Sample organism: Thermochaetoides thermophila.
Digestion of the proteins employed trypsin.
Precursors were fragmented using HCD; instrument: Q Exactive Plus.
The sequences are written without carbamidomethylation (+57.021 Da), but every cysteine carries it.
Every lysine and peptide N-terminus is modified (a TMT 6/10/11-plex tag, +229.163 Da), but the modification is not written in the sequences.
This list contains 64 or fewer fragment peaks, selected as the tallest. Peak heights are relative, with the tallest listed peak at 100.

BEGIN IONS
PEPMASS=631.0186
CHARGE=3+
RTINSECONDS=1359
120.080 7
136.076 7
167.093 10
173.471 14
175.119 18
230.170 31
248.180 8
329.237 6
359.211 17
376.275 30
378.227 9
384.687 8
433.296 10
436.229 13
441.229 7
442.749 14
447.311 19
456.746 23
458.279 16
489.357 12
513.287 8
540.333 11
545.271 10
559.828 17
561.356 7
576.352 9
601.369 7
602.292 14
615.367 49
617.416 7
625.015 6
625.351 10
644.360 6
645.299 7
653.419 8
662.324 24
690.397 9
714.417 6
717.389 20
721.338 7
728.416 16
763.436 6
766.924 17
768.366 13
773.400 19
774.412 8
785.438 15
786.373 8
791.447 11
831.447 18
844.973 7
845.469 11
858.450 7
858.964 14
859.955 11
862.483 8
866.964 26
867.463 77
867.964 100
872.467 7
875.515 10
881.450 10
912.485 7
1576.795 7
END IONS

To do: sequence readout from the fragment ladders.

Precursor: m/z 631.0186; charge: 3+; neutral mass: 1890.034 Da.

Start at 19.018 (water plus a proton) and follow the y series from the C-terminus:
y1 175.119: +156.101 = R
y3 436.229: +261.110 = a gap that fits F + N (order open)
y5 662.324: +226.095 = a gap that fits E + P (order open)
Last y ion to whole peptide (MH+): 1228.72 = a stretch that the mass alone does not identify

b ions: N-terminus first, starting mass one proton (1.007):
b1 359.211: +358.204 = E with the terminal +229.16
b2 458.279: +99.068 = V
b3 644.360: +186.081 = W
b4 773.400: +129.040 = E
b5 872.467: +99.067 = V

Between the cleavages of b 872.467 and y 662.324, by the precursor mass: 357.26 = K(+229.16)

Putting the steps together: EVWEVK[226.095][261.110]R. This is not a full sequence.

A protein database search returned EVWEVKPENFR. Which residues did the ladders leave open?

PE accounts for the 226.095 gap (calc. 226.095).
NF accounts for the 261.110 gap (calc. 261.111).
The peptide's calculated mass is 1890.041 Da.

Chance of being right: 99%
Labelled peaks: 175.12 (y1), 436.23 (y3), 662.32 (y5), 559.83 (y7^2), 717.39 (y9^2), 766.92 (y10^2), 359.21 (b1), 458.28 (b2), 644.36 (b3), 773.40 (b4), 872.47 (b5), 615.37 (b6^2), 728.42 (b8^2), 785.44 (b9^2), 858.96 (b10^2), 645.30 (y5-17), 625.02 (prec-18^3), 120.08 (F immonium), 230.17 (tag ion), 625.35 (prec-18^3 isotope)